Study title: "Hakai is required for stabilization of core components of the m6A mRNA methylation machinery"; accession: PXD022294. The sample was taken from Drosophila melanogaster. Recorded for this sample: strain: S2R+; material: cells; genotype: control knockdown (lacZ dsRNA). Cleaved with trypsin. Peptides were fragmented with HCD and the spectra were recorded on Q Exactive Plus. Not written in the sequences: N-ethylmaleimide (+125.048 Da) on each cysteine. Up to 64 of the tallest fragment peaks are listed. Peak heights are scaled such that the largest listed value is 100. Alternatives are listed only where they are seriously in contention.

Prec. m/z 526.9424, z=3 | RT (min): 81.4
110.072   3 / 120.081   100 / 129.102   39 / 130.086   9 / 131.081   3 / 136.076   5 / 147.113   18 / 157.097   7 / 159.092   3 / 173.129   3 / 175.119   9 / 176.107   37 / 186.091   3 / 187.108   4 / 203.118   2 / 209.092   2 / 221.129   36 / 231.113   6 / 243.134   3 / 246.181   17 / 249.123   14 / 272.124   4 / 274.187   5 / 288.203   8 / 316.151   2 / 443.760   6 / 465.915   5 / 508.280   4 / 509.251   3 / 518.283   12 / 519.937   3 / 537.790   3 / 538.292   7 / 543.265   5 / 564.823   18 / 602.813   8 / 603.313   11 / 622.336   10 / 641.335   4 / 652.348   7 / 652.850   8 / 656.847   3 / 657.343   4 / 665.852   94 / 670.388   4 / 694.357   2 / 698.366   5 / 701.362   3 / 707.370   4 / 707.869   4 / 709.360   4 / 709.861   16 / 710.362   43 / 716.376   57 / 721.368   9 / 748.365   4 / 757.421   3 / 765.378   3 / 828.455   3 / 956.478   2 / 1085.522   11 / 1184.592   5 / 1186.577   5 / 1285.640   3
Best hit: FTSDLEVRQQEVK, probability 99%
Modified residues: none
Calculated monoisotopic mass: 1577.8049 Da
Share of listed intensity explained: 61%
Bonds covered: 8 of 12
From protein: Structural maintenance of chromosomes protein (SMC1, Q9VCD8)
Protein positions: 261-273
Taxon: Drosophila melanogaster
Measured neutral mass: 1577.805 Da
Order not fixed by the main ion series: V7-E11
Peak assignments: 120.081 immonium F, 129.102 y1-H2O, 130.086 y1-NH3, 147.113 y1, 221.129 a2, 231.113 b2-H2O, 243.134 int LE, 246.181 y2, 249.123 b2, 316.151 int SDL, 443.760 y7++, 508.280 y8++, 564.823 y9++, 622.336 y10++, 656.847 y11-H2O++, 657.343 y11-NH3++, 665.852 y11++, 707.370 y12-H2O++, 707.869 y12-NH3++, 716.376 y12++, 1186.577 b10-H2O